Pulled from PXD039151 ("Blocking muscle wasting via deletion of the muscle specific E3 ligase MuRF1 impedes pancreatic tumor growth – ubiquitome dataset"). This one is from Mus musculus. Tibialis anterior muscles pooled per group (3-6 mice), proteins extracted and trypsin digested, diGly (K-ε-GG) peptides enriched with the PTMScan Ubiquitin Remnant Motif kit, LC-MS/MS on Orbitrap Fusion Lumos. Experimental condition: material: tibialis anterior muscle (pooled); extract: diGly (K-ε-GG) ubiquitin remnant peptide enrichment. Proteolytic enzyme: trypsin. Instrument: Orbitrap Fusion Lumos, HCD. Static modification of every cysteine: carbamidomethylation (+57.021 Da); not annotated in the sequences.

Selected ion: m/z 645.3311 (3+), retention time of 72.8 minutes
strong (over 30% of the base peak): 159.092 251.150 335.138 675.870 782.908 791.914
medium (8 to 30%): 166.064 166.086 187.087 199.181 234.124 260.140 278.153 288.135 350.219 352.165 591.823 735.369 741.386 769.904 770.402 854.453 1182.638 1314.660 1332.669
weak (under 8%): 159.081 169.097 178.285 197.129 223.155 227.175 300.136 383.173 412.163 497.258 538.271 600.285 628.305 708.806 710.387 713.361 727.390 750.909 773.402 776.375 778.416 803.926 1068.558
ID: LHVM[Oxidation]YIGRPVPAMTWF [very strong, 98%]
Mods: oxidation on M4
Chemical formula: C92H136N22O20S2
Calculated monoisotopic mass: 1932.9743 Da
Error: -1.4 ppm
Explained intensity: 67%
Backbone bonds with an ion: 9 of 15
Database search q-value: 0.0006
Protein: Titin (Ttn, A2ASS6)
Location: 32437-32452
Organism: Mus musculus
Neutral mass: 1932.971 Da
Fragment ions: 166.086: y1, 352.165: y2, 251.150: b2, 350.219: b3, 497.258: b4, 773.402: b6, 1182.638: b10, 591.823: b10++, 675.870: b12++, 741.386: b13++, 791.914: b14++, 782.908: b14-H2O++, 223.155: a2, 169.097: internal-PA, 197.129: internal-PV, 260.140: internal-TW-CO, 288.135: internal-TW, 300.136: internal-PAM, 159.092: W immonium